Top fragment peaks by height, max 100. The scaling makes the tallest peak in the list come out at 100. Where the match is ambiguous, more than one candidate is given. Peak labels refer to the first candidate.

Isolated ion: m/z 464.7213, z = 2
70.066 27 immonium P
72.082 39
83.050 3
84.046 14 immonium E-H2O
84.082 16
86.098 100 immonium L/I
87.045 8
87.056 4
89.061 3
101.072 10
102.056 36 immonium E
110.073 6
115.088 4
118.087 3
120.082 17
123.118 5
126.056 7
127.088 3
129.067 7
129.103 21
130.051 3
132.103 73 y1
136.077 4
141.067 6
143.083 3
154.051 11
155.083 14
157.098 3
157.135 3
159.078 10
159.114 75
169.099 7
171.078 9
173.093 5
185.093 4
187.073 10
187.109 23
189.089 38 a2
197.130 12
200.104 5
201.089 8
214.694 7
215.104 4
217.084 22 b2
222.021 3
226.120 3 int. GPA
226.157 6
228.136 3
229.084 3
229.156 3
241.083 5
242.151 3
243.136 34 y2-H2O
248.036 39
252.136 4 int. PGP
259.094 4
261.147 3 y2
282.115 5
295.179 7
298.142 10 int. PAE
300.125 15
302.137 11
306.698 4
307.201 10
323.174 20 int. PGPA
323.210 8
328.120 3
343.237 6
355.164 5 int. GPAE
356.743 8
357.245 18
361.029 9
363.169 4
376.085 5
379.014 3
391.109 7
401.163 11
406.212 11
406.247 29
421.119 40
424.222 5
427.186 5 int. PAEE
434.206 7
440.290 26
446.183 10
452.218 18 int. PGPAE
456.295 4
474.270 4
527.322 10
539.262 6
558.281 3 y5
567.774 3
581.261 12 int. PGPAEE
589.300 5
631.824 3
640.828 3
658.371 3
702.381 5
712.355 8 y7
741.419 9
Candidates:
1. SEPGPAEEL, high
Explained intensity: 36%
Backbone bonds with an ion: 4 of 8
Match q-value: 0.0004
Species: Homo sapiens
Measured neutral mass: 927.428 Da
Stretches of unproven order: S1-E2, P3-G4, P5-E7

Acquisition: Organism of origin: Homo sapiens. Sample details: strain: HAP1; material: cultured cells; extract: HLA class I immunopeptides (W6/32 immunoprecipitation). Take into account that no protease digestion was applied to these peptides. Mass spectrometer: Q Exactive HF. Fragmentation method: HCD.